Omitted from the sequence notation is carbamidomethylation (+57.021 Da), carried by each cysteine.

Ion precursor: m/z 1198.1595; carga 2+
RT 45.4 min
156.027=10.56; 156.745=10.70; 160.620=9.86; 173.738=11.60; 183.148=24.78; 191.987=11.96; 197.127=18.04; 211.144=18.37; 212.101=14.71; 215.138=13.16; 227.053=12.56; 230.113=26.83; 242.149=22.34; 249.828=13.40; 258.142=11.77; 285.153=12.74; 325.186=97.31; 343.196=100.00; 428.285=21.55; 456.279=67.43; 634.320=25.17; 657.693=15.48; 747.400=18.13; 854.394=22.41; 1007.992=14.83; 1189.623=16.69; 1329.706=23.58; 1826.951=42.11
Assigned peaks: 634.320 (y(5)); 747.400 (y(6)); 1329.706 (y(13)); 1826.951 (y(18)); 215.138 (b(2)); 343.196 (b(3)); 456.279 (b(4)); 197.127 (b(2)-18); 325.186 (b(3)-18); 428.285 (a(4)); 183.148 (int. IP-28); 211.144 (int. IP); 212.101 (int. TQ-18); 230.113 (int. TQ); 242.149 (int. QI); 285.153 (int. GNL)
Best candidate: ITQIIPLGTEGGAGNLILCEVVK
Estimated probability: 90%
Mods: only the fixed ones | Calculated monoisotopic mass: 2394.3192 Da | Precursor mass error: -6.2 ppm | Bonds covered: 7 of 22 | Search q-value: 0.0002 | Protein: Conserved protein/domain typically associated with flavoprotein oxygenase DIM6/NTAB family-like protein (Fjoh_1593, A5FJK1) | Organism: Flavobacterium johnsoniae | Observed mass: 2394.304 Da | Residues the ladder does not order: I1-T2, P6-E10, G11-I17, C19-K23

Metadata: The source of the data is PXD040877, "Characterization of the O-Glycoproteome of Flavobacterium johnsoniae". The sample comes from Flavobacterium johnsoniae UW101. Sample conditions: strain: UW101; material: soluble fraction; extract: SDS-PAGE gel bands, trypsin digest. Peptides were generated by digestion with trypsin. These spectra were measured on Orbitrap Fusion Lumos.